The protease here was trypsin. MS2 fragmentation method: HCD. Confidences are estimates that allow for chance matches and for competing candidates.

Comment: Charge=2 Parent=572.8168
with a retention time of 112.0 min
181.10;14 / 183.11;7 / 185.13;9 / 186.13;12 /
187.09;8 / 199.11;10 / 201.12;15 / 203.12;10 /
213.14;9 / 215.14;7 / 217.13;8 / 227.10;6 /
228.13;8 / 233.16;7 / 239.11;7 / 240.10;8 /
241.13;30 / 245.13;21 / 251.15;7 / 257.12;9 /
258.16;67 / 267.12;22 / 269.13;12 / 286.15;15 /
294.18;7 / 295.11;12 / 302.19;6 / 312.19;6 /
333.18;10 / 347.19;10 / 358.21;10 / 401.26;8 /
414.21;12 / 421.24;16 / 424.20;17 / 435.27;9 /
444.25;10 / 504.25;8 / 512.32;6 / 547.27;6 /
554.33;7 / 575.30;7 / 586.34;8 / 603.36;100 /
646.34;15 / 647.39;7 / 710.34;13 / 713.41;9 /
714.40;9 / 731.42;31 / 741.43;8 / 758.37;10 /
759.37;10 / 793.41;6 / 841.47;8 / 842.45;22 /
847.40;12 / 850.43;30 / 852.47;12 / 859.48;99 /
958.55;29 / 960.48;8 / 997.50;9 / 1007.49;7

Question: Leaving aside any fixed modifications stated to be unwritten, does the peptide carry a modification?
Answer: No.

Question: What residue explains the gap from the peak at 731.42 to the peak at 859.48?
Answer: Between the peaks lies a gap of 128.06, matching glutamine (Q), for which the residue mass is 128.06.

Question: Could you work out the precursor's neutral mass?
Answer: The expression (m/z − 1.00728) × 2 evaluates to 1143.619 Da.

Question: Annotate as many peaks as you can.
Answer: 435.27 [y3] | 603.36 [y5] | 302.19 [y5 2+] | 731.42 [y6] | 859.48 [y7] | 958.55 [y8] | 286.15 [b2] | 414.21 [b3] | 586.34 [y5-NH3] | 714.40 [y6-NH3] | 842.45 [y7-NH3] | 258.16 [a2] | 185.13 [internal AL] | 228.13 [internal VQ] | 257.12 [internal QQ]

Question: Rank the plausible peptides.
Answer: WVQQPALFR
Posterior probability: 99%
Alternative assignments: none close
Probably co-isolated: M[+15.9949]FGFAVEAEK [z=2] - 295.11 [b2] | 347.19 [y3] | 575.30 [y5] | 646.34 [y6] | 793.41 [y7] | 850.43 [y8] | 997.50 [y9]